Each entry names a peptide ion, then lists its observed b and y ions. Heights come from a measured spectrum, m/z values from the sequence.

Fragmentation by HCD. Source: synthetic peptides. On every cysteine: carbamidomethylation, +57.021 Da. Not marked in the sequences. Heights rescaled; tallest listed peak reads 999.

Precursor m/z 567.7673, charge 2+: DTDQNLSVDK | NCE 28
147.113	182	y1
217.082	573	b2
262.140	435	y2
332.109	111	b3
361.208	199	y3
448.240	687	y4
459.730	131	y8^2
460.167	89	b4
510.254	120	y9^2
561.324	149	y5
574.210	84	b5
675.367	551	y6
687.294	153	b6
803.426	356	y7
918.453	999	y8

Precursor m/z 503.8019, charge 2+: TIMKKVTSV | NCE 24
118.086	18	y1
205.118	125	y2
215.139	478	b2
306.166	46	y3
346.180	42	b3
396.736	432	y7^2
401.746	19	b7^2
405.234	10	y4
445.262	77	b8^2
453.278	92	y8^2
474.274	12	b4
533.329	97	y5
602.369	24	b5
661.424	196	y6
701.438	89	b6
792.465	999	y7
802.486	105	b7
889.518	14	b8

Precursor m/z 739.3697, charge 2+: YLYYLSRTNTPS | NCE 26
203.103	999	y2
277.155	665	b2
304.150	106	y3
418.193	3	y4
438.233	2	y8^2
440.218	357	b3
519.241	7	y5
519.764	5	y9^2
587.798	18	b9^2
601.296	45	y10^2
603.281	70	b4
638.322	49	b10^2
657.838	5	y11^2
675.342	87	y6
686.848	8	b11^2
716.365	29	b5
762.374	413	y7
803.397	5	b6
875.458	390	y8
959.499	62	b7
1038.521	438	y9
1060.546	37	b8
1174.589	96	b9
1201.585	487	y10
1275.637	431	b10
1314.669	24	y11

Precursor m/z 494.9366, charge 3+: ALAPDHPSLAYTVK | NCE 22
147.113	8	y1
185.128	214	b2
246.181	4	y2
256.166	49	b3
347.229	4	y3
439.753	20	y8^2
508.282	41	y9^2
510.292	3	y4
565.796	21	y10^2
581.329	3	y5
605.304	43	b6
614.322	449	y11^2
649.841	999	y12^2
694.413	1	y6
706.383	39	y13^2
781.445	4	y7
789.389	2	b8
878.498	44	y8
1015.557	4	y9
1130.584	2	y10